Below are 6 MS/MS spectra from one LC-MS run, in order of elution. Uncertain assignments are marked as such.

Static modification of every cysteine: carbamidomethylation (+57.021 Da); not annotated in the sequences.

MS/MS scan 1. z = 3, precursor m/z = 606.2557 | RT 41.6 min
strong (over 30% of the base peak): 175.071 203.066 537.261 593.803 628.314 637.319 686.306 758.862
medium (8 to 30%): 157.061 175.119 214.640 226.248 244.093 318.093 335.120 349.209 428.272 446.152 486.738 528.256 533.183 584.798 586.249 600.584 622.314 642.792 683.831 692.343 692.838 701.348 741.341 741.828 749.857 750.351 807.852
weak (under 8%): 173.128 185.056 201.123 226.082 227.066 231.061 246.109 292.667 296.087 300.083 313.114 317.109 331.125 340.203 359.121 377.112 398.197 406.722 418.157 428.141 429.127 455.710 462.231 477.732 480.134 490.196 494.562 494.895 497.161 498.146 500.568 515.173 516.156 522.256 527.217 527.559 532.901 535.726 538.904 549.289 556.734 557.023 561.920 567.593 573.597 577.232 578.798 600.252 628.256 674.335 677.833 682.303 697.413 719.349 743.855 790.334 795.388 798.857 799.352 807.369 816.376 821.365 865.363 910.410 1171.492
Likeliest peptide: SDDQSITCDISS(+79.97)PRR
Assignment confidence: probable, 85%
Could also be: SDDQSITCDIS(+79.97)SPRR (unlikely, 15%)
These differ only in where the modification sits.
Identified fragments (first sequence):
m/z 173.128: internal SI-CO
m/z 175.071: a2
m/z 175.119: y1
m/z 185.056: b2-H2O
m/z 201.123: internal SI
m/z 203.066: b2
m/z 214.640: y3 2+
m/z 231.061: internal DD
m/z 244.093: internal DQ
m/z 292.667: y5-H3PO4 2+
m/z 300.083: b3-H2O
m/z 313.114: internal DQS-H2O
m/z 318.093: b3
m/z 331.125: internal DQS
m/z 349.209: y6-H3PO4 2+
m/z 359.121: internal DDQ
m/z 377.112: internal TCD
m/z 398.197: y6 2+
m/z 406.722: y7-H3PO4 2+
m/z 418.157: a4
m/z 428.141: b4-H2O
m/z 428.272: y3
m/z 429.127: b4-NH3
m/z 446.152: b4
m/z 455.710: y7 2+
m/z 486.738: y8-H3PO4 2+
m/z 490.196: internal ITCD
m/z 515.173: b5-H2O
m/z 516.156: b5-NH3
m/z 527.217: y8-NH3 2+
m/z 533.183: b5
m/z 535.726: y8 2+
m/z 537.261: y9-H3PO4 2+
m/z 538.904: y13 3+
m/z 573.597: p-H3PO4 3+
m/z 586.249: y9 2+
m/z 593.803: y10-H3PO4 2+
m/z 600.252: p-H2O 3+
m/z 600.584: p-NH3 3+
m/z 628.256: b6-H2O
m/z 637.319: y11-H3PO4 2+
m/z 642.792: y10 2+
m/z 682.303: y5
m/z 686.306: y11 2+
m/z 697.413: y6-H3PO4
m/z 701.348: y12-H3PO4 2+
m/z 741.828: y12-NH3 2+
m/z 758.862: y13-H3PO4 2+
m/z 795.388: y6
m/z 807.852: y13 2+
m/z 816.376: y14-H3PO4 2+
m/z 865.363: y14 2+
m/z 910.410: y7
m/z 1171.492: y9

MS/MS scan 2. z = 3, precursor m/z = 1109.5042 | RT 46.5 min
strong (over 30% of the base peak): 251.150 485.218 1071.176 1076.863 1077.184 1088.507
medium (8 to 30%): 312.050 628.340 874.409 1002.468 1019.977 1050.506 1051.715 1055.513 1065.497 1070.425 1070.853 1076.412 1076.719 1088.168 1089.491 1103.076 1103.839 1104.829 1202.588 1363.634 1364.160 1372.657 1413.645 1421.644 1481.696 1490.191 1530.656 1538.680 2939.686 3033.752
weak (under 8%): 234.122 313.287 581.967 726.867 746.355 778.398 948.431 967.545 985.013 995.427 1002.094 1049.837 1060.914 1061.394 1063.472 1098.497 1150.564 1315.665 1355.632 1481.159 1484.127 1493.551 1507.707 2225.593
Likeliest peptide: HISM(+15.99)PPVQQSS(+79.97)SQQQDHLLSQQSQQNNR
Assignment confidence: possible, 40%
Could also be: HISM(+15.99)PPVQQS(+79.97)SSQQQDHLLSQQSQQNNR (possible, 40%); HISM(+15.99)PPVQQSSS(+79.97)QQQDHLLSQQSQQNNR (unlikely, 10%)
These differ only in where the modification sits.
Identified fragments (first sequence):
m/z 251.150: b2
m/z 485.218: b4
m/z 726.867: y12 2+
m/z 746.355: y6
m/z 778.398: b7
m/z 874.409: y7
m/z 1002.468: y8
m/z 1019.977: y17 2+
m/z 1088.168: p-CH4SO 3+
m/z 1088.507: p-CH4SO 3+ M+1
m/z 1089.491: y9
m/z 1103.839: p-NH3 3+
m/z 1202.588: y10
m/z 1315.665: y11
m/z 1372.657: y24-H3PO4 2+
m/z 1413.645: b25-H3PO4 2+
m/z 1421.644: y24 2+
m/z 1538.680: y26 2+

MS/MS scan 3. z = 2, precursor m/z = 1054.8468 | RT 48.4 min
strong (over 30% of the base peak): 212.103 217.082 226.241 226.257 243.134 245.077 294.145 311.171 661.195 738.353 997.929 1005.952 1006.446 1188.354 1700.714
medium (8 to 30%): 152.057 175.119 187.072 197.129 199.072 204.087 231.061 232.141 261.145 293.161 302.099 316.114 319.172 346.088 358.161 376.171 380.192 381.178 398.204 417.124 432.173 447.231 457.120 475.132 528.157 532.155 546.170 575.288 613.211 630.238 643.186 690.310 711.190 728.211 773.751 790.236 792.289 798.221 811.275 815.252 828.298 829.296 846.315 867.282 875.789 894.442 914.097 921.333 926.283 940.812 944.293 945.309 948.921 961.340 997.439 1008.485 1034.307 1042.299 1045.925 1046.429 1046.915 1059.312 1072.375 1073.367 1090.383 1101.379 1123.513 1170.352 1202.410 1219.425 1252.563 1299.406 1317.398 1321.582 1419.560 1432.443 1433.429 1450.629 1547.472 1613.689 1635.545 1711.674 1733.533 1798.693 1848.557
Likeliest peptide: QSSET(+79.97)DSEDEEDDDADEL
Assignment confidence: likely, 80%
Could also be: QSS(+79.97)ETDSEDEEDDDADEL (unlikely, 15%)
These differ only in where the modification sits.
Identified fragments (first sequence):
m/z 199.072: b2-NH3
m/z 243.134: y2-H2O
m/z 261.145: y2
m/z 302.099: internal DDA
m/z 316.114: internal ADE
m/z 346.088: internal DDD
m/z 358.161: y3-H2O
m/z 376.171: y3
m/z 417.124: internal DDDA
m/z 432.173: b4
m/z 475.132: internal EDDD
m/z 630.238: b6-H3PO4
m/z 711.190: b6-NH3
m/z 728.211: b6
m/z 792.289: y7
m/z 798.221: b7-NH3
m/z 815.252: b7
m/z 846.315: b8-H3PO4
m/z 921.333: y8
m/z 926.283: b8-H2O
m/z 944.293: b8
m/z 961.340: b9-H3PO4
m/z 1042.299: b9-NH3
m/z 1059.312: b9
m/z 1090.383: b10-H3PO4
m/z 1170.352: b10-H2O
m/z 1188.354: b10
m/z 1219.425: b11-H3PO4
m/z 1299.406: b11-H2O
m/z 1317.398: b11
m/z 1432.443: b12
m/z 1547.472: b13
m/z 1635.545: b15-H3PO4
m/z 1733.533: b15
m/z 1848.557: b16

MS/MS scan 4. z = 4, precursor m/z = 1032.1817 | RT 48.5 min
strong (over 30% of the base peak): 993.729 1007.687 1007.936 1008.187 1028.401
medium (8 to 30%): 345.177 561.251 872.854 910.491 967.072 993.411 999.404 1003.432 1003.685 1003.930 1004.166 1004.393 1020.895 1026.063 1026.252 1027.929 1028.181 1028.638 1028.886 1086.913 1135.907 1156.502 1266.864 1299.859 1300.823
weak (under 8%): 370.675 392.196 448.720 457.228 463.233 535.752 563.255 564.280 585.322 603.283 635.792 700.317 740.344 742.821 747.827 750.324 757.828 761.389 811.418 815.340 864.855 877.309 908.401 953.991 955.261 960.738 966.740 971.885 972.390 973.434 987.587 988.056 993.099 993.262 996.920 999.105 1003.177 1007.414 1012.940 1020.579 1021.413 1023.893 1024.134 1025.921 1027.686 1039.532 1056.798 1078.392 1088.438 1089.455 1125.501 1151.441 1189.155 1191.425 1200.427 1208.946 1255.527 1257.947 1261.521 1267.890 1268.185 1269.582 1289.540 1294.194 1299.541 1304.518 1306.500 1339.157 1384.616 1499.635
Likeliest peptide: TKDTDGNEIGEETKDEQEDTVAEHS(+79.97)DHEENVTAMGGK
Assignment confidence: unlikely, 35%
Could also be: TKDTDGNEIGEETKDEQEDT(+79.97)VAEHSDHEENVTAMGGK (unlikely, 15%); other (possible, 50%)
These differ only in where the modification sits.
Identified fragments (first sequence):
m/z 345.177: b3
m/z 392.196: y4
m/z 463.233: y5
m/z 561.251: b5
m/z 564.280: y6
m/z 1007.687: p-H3PO4 4+
m/z 1007.936: p-H3PO4 4+ M+1
m/z 1008.187: p-H3PO4 4+ M+2
m/z 1027.686: p-H2O 4+
m/z 1027.929: p-NH3 4+
m/z 1028.181: p-NH3 4+ M+1
m/z 1189.155: y32 3+
m/z 1255.527: y23-H3PO4 2+
m/z 1289.540: b12
m/z 1304.518: y23 2+

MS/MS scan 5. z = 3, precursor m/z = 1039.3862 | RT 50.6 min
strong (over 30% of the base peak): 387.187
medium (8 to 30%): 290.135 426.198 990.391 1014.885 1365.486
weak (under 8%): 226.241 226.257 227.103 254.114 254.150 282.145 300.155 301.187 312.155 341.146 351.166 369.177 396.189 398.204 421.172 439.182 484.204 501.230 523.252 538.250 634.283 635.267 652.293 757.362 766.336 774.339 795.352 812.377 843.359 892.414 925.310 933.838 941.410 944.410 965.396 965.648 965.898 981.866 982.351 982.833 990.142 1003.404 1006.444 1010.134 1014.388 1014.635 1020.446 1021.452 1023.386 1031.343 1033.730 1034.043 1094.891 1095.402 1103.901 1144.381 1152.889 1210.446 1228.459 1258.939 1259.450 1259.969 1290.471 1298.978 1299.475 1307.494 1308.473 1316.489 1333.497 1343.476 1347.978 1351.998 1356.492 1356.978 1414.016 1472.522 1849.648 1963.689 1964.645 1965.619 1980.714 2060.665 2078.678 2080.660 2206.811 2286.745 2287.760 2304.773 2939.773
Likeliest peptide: GGATTDRDS(+79.97)TGEDEM(+15.99)DDDNPEPDVNPPSS
Assignment confidence: likely, 70%
Could also be: GGATTDRDST(+79.97)GEDEM(+15.99)DDDNPEPDVNPPSS (unlikely, 25%)
These differ only in where the modification sits.
Identified fragments (first sequence):
m/z 227.103: internal PE
m/z 282.145: internal PPS
m/z 290.135: y3
m/z 312.155: internal PDV
m/z 341.146: internal NPE
m/z 369.177: y4-H2O
m/z 387.187: y4
m/z 396.189: internal NPPS
m/z 426.198: internal PDVN
m/z 439.182: internal PEPD
m/z 484.204: y5-NH3
m/z 501.230: y5
m/z 523.252: internal PDVNP
m/z 538.250: internal PEPDV
m/z 652.293: internal PEPDVN
m/z 774.339: b8
m/z 795.352: y8-NH3
m/z 812.377: y8
m/z 843.359: b9-H3PO4
m/z 925.310: b17 2+
m/z 933.838: b18-H3PO4 2+
m/z 941.410: y9
m/z 944.410: b10-H3PO4
m/z 982.833: b18 2+
m/z 1021.452: y10-NH3
m/z 1031.343: b19-NH3 2+
m/z 1103.901: b21-H3PO4 2+
m/z 1144.381: b21-NH3 2+
m/z 1152.889: b21 2+
m/z 1210.446: b12-H2O
m/z 1228.459: b12
m/z 1258.939: b23 2+
m/z 1259.450: b23 2+ M+1
m/z 1298.978: y23-NH3 2+
m/z 1299.475: b24-H2O 2+
m/z 1307.494: y23 2+
m/z 1308.473: b24 2+
m/z 1316.489: b25-H3PO4 2+
m/z 1343.476: b13
m/z 1356.492: b25-H2O 2+
m/z 1356.978: b25-NH3 2+
m/z 1365.486: b25 2+
m/z 1414.016: b26 2+
m/z 1472.522: b14
m/z 1964.645: b18
m/z 1980.714: b19-H3PO4
m/z 2060.665: b19-H2O
m/z 2078.678: b19
m/z 2206.811: b21-H3PO4
m/z 2286.745: b21-H2O
m/z 2287.760: b21-NH3
m/z 2304.773: b21

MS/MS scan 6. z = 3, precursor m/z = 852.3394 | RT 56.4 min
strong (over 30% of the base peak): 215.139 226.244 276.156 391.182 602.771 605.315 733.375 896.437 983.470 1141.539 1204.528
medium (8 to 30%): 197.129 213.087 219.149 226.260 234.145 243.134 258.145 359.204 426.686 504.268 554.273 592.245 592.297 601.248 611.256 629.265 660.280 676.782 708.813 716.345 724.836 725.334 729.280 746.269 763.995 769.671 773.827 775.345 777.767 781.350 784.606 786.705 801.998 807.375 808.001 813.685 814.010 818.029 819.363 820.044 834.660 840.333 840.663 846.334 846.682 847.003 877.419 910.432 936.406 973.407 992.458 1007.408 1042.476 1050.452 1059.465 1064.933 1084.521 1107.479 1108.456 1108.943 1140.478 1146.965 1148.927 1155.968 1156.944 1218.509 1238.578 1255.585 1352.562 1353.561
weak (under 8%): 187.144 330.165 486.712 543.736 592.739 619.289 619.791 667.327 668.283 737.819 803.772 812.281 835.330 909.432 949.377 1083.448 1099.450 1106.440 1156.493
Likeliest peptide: EISVDHGS(+79.97)S(+79.97)NNNGTSYQTLDEK
Assignment confidence: likely, 75%
Could also be: EIS(+79.97)VDHGSS(+79.97)NNNGTSYQTLDEK (unlikely, 15%); EIS(+79.97)VDHGS(+79.97)SNNNGTSYQTLDEK (unlikely, 5%)
These differ only in where the modification sits.
Identified fragments (first sequence):
m/z 215.139: a2
m/z 243.134: b2
m/z 258.145: y2-H2O
m/z 276.156: y2
m/z 330.165: b3
m/z 391.182: y3
m/z 504.268: y4
m/z 605.315: y5
m/z 619.289: y11-H2O 2+
m/z 619.791: y11-H2O 2+ M+1
m/z 716.345: y6-NH3
m/z 733.375: y6
m/z 777.767: b14-H2O 2+
m/z 846.334: p-H2O 3+
m/z 896.437: y7
m/z 983.470: y8
m/z 1084.521: y9
m/z 1141.539: y10
m/z 1155.968: b21-H3PO4 2+
m/z 1156.944: y20 2+
m/z 1255.585: y11

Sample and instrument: The sample is from Arabidopsis thaliana. The study tracks how the Arabidopsis phosphoproteome responds to abscisic acid over time in shoots and roots. Two-week-old wild-type Col-0 seedlings were treated with 50 µM ABA for 0, 15, 30 and 90 min, with three independent biological replicates per condition. Sample conditions: strain: Col-0; genotype: wild type; material: root; treatment: abscisic acid (ABA); dose: 50 µM; time: 0 min; extract: phosphopeptide enrichment (HAMMOC). The digest was prepared with trypsin. These are HCD spectra acquired on Q Exactive.